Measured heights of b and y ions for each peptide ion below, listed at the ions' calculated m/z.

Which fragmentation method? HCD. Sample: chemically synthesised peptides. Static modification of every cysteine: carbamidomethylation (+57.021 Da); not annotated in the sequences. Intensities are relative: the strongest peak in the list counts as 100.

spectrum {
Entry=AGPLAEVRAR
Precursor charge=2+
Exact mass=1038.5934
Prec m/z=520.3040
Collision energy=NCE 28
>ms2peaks
175.12 <45> y1
226.12 <28> b3
246.16 <13> y2
339.20 <13> b4
351.21 <11> y6++
402.26 <6> y3
410.24 <23> b5
456.27 <100> y8++
484.79 <55> y9++
501.33 <44> y4
539.28 <30> b6
630.37 <23> y5
638.35 <8> b7
701.41 <27> y6
794.45 <13> b8
814.49 <7> y7
865.49 <25> b9
}

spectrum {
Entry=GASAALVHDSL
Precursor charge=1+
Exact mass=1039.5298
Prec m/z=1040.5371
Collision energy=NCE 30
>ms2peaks
287.14 <4> b4
358.17 <30> b5
471.22 <100> y4
570.29 <32> y5
683.37 <12> y6
707.38 <30> b8
754.41 <5> y7
822.41 <27> b9
825.45 <5> y8
909.44 <11> b10
912.48 <3> y9
}

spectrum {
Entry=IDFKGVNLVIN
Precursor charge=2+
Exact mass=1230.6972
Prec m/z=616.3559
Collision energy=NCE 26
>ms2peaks
133.06 <8> y1
229.12 <30> b2
246.14 <29> y2
345.21 <2> y3
376.19 <2> b3
387.71 <6> b7++
444.25 <44> b8++
493.79 <26> b9++
504.28 <1> b4
550.33 <2> b10++
660.37 <10> b6
774.41 <27> b7
887.50 <96> b8
986.57 <100> b9
1003.59 <3> y9
1099.65 <6> b10
1118.62 <2> y10
}

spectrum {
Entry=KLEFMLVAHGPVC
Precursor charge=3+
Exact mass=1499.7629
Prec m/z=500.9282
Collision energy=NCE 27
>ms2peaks
179.05 <100> y1
242.19 <3> b2
278.12 <2> y2
370.18 <2> y7++
371.23 <3> b3
375.17 <1> y3
432.19 <4> y4
518.30 <11> b4
535.30 <6> b9++
563.81 <25> b10++
569.25 <3> y5
612.33 <13> b11++
640.29 <13> y6
649.34 <20> b5
661.87 <78> b12++
739.36 <15> y7
762.42 <12> b6
852.44 <4> y8
861.49 <3> b7
932.53 <5> b8
1069.59 <3> b9
1126.61 <3> b10
}

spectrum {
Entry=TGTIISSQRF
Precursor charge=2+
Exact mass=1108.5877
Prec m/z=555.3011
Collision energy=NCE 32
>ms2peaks
159.08 <11> b2
166.09 <14> y1
260.12 <26> b3
322.19 <2> y2
369.20 <2> y6++
373.21 <8> b4
450.25 <3> y3
486.29 <2> b5
537.28 <17> y4
624.31 <88> y5
737.39 <100> y6
850.48 <25> y7
951.53 <6> y8
1008.55 <3> y9
}

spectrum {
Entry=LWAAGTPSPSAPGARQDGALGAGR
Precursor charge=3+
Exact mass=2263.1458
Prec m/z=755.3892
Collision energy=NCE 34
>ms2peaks
175.12 <7> y1
232.14 <1> y2
300.17 <37> b2
301.17 <5> y7++
303.18 <1> y3
360.20 <3> y4
371.21 <16> b3
442.24 <1> b4
473.28 <2> y5
499.27 <1> b5
600.31 <4> b6
601.34 <41> y7
613.32 <11> y13++
648.84 <4> y14++
692.36 <3> y15++
716.37 <2> y8
740.88 <23> y16++
784.40 <11> b8
832.93 <100> y18++
844.43 <3> y9
883.45 <11> y19++
911.96 <30> y20++
947.48 <26> y21++
968.48 <1> b10
983.00 <40> y22++
}

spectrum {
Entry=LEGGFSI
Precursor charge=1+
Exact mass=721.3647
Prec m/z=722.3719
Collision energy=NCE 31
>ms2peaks
132.10 <6> y1
219.13 <100> y2
243.13 <67> b2
300.16 <17> b3
357.18 <42> b4
366.20 <18> y3
480.25 <12> y5
504.25 <22> b5
591.28 <14> b6
609.29 <13> y6
}

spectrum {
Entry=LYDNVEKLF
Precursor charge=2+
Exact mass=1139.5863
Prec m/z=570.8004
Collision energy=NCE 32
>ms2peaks
166.09 <76> y1
277.15 <54> b2
279.17 <25> y2
392.18 <23> b3
407.27 <66> y3
506.22 <15> b4
514.26 <4> y8++
536.31 <59> y4
605.29 <24> b5
635.38 <18> y5
734.34 <13> b6
749.42 <31> y6
862.43 <45> b7
864.45 <100> y7
975.51 <23> b8
1027.51 <45> y8
}

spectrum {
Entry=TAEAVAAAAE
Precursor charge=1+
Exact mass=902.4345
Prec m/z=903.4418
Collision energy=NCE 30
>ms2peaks
148.06 <7> y1
173.09 <22> b2
219.10 <11> y2
290.13 <5> y3
302.13 <40> b3
361.17 <6> y4
373.17 <100> b4
432.21 <11> y5
472.24 <40> b5
543.28 <54> b6
614.31 <61> b7
685.35 <32> b8
756.39 <6> b9
}

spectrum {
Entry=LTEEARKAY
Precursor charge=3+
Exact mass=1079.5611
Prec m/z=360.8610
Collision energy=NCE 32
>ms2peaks
182.08 <36> y1
215.14 <4> b2
253.12 <7> y2
304.68 <4> y5++
369.20 <8> y6++
381.21 <7> y3
433.72 <10> y7++
484.25 <18> y8++
537.31 <11> y4
608.35 <52> y5
737.39 <100> y6
866.44 <26> y7
}

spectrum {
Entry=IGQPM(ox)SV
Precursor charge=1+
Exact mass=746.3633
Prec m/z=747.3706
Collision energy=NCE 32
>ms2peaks
205.12 <1> y2
299.17 <5> b3
352.15 <9> y3
396.22 <2> b4
449.21 <100> y4
543.26 <2> b5
577.27 <1> y5
630.29 <2> b6
}

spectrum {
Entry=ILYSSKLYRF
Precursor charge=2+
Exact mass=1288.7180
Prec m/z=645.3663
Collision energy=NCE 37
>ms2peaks
166.09 <2> y1
227.18 <37> b2
322.19 <6> y2
363.72 <4> y5++
390.24 <2> b3
407.23 <6> y6++
450.75 <18> y7++
485.25 <19> y3
532.28 <22> y8++
588.82 <9> y9++
598.33 <35> y4
692.40 <2> b6
726.43 <19> y5
813.46 <37> y6
900.49 <84> y7
1063.56 <100> y8
1176.64 <17> y9
}

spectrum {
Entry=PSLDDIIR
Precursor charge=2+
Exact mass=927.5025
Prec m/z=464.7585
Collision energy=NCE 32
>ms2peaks
175.12 <13> y1
185.09 <21> b2
288.20 <3> y2
401.29 <15> y3
413.20 <4> b4
516.31 <18> y4
528.23 <3> b5
631.34 <28> y5
641.31 <2> b6
744.43 <45> y6
831.46 <100> y7
}